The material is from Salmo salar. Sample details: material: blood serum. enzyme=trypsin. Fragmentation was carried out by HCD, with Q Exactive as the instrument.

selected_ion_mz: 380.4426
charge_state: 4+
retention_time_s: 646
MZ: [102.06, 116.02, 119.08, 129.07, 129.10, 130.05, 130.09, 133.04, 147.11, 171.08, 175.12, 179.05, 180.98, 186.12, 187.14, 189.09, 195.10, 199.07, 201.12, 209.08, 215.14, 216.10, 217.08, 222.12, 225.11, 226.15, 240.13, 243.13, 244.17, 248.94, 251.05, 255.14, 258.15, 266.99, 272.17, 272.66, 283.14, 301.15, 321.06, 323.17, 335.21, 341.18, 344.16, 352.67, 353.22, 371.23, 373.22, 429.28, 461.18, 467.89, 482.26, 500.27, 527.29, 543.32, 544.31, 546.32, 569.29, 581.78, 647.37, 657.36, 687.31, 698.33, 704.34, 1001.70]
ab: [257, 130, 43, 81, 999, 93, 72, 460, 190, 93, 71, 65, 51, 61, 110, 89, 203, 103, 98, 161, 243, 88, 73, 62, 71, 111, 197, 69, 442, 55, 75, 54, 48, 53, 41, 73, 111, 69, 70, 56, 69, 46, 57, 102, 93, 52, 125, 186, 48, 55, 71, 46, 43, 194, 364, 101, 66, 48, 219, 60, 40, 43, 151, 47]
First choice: VEKLESEC(+57.02)N(+0.98)GKPK
Estimated confidence: 99%
Chemical formula: C63H107N17O24S
Calculated monoisotopic mass: 1517.7396 Da
Explained intensity: 54%
Bonds covered: 6 of 12
Neutral mass: 1517.741 Da
Order not fixed by the main ion series: V1-K3, L4-E7, G10-K11
Ion assignments:
| m/z | ion |
|---|---|
| 102.06 | immonium E |
| 129.10 | y1-H2O |
| 130.09 | y1-NH3 |
| 133.04 | immonium C(cam) |
| 147.11 | y1 |
| 201.12 | a2 |
| 215.14 | y4++ |
| 226.15 | y2-H2O |
| 244.17 | y2 |
| 272.66 | y5++ |
| 301.15 | internal N(+0.98)GK |
| 344.16 | y6-NH3++ |
| 352.67 | y6++ |
| 353.22 | internal EKL-H2O |
| 371.23 | internal EKL |
| 429.28 | y4 |
| 500.27 | internal EKLE |
| 527.29 | y5-NH3 |
| 544.31 | y5 |
| 581.78 | y10++ |
| 687.31 | y6-NH3 |
| 704.34 | y6 |